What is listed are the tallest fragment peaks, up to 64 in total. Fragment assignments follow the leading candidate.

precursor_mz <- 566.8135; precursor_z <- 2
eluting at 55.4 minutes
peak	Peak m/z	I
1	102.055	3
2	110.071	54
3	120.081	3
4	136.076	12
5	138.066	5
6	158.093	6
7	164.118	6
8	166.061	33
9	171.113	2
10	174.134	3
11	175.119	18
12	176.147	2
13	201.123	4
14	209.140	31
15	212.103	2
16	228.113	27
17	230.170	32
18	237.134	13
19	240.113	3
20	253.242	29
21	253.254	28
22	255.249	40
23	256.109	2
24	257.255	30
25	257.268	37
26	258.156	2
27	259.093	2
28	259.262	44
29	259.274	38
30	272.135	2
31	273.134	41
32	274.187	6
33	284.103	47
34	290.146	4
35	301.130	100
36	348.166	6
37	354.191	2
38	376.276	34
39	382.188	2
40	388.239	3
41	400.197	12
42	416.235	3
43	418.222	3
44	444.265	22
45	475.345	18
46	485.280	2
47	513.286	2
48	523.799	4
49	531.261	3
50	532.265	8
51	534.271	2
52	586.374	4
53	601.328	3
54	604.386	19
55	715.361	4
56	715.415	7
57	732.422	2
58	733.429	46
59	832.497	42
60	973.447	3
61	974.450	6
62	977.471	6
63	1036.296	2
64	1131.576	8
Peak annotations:
- 376.276: y1
- 475.345: y2
- 604.386: y3
- 733.429: y4
- 832.497: y5
- 485.280: y6++
- 301.130: b2
- 400.197: b3
- 586.374: y3-H2O
- 715.415: y4-H2O
- 382.188: b3-H2O
- 273.134: a2
- 102.055: imm(E)
- 110.071: imm(H)
- 136.076: imm(Y)
- 230.170: intact tag
Proposed sequence: YHVEEVK(tmt) - confident
Chemical formula: C49[13C]4H82N11[15N]O15
Calculated mass: 1131.6127 Da
Mass error: -0.2 ppm
Share of listed intensity explained: 43%
Backbone bonds with an ion: 6 of 6
Organism: Mytilus galloprovincialis

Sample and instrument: The sample was obtained from Mytilus galloprovincialis. Sample details: material: oocytes; multiplexed conditions: seawater control, DMSO 1.5 M, ethylene glycol 1.5 M, each cryoprotectant with flash freezing or monitored slow freezing; fraction: 1. Protease for the digest: trypsin. The instrument used was LTQ Orbitrap Elite.